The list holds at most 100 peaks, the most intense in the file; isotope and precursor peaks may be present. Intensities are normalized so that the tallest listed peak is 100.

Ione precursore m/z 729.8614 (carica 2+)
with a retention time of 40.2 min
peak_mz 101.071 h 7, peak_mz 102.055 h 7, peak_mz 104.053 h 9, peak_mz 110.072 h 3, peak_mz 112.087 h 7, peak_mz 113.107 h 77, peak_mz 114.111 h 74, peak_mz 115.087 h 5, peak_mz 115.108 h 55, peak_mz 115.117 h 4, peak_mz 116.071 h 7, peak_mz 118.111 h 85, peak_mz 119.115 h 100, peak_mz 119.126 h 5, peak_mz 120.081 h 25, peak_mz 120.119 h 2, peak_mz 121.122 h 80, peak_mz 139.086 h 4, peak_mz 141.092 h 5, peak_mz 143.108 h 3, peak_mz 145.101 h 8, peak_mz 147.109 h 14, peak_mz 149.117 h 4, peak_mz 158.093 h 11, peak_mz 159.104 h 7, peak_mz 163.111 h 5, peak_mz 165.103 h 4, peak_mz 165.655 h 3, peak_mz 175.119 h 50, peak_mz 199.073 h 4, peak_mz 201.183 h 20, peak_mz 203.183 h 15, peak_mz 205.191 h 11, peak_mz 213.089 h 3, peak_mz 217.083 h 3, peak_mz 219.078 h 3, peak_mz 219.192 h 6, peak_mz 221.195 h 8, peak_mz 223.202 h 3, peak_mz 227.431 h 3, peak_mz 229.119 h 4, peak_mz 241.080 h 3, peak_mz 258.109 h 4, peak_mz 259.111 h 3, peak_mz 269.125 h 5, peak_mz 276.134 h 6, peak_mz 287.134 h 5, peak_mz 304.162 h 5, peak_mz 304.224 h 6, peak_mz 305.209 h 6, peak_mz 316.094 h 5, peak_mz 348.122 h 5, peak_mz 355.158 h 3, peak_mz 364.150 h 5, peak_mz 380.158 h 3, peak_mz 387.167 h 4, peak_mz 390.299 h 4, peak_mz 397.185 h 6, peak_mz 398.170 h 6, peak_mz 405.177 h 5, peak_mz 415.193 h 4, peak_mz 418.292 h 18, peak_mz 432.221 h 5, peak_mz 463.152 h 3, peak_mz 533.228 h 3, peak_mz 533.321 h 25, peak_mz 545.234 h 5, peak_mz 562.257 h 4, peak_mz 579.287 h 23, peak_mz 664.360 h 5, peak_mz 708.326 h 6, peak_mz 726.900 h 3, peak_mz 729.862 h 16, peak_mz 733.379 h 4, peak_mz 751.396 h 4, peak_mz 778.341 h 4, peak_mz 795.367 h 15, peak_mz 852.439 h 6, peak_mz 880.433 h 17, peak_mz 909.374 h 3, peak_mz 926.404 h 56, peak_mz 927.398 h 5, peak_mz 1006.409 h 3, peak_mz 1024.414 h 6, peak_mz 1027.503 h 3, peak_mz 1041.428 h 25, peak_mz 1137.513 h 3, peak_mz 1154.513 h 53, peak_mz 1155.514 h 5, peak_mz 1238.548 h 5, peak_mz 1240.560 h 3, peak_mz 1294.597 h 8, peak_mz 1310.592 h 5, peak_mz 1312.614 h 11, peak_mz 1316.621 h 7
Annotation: y1 175.119; y2 304.162; y3 432.221; y4 579.287; y5 708.326; y6 795.367; y7 926.404; y8 1041.428; b1 418.292; b2 533.321; b3 664.360; b4 751.396; b5 880.433; b6 1027.503; y1-NH3 158.093; y2-NH3 287.134; y3-NH3 415.193; y4-NH3 562.257; y6-NH3 778.341; y7-NH3 909.374; y8-NH3 1024.414; b4-H2O 733.379; a1 390.299; a5 852.439; prec++ 729.862; SE-H2O internal 199.073; SE internal 217.083; MS internal 219.078; QE internal 258.109; FQ internal 276.134; MSE internal 348.122; SEF internal 364.150; EFQ-H2O internal 387.167; EFQ internal 405.177; DMSE internal 463.152; imm Q 101.071; imm E 102.055; imm M 104.053; imm R-NH3 112.087; reporter ion 113.107; reporter ion 114.111; reporter ion 115.108; reporter ion 115.117; reporter ion 118.111; reporter ion 119.115; reporter ion 120.119; reporter ion 121.122
Best match: [iTRAQ8plex]-LDMSEFQER (99%)
Monoisotopic mass: 1457.7127 Da
Bonds covered: 8 of 8
Order taken from the database: none

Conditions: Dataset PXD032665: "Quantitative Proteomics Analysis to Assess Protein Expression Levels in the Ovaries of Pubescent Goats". The origin of the sample is Capra hircus. Protease for the digest: trypsin. Instrument = Q Exactive HF.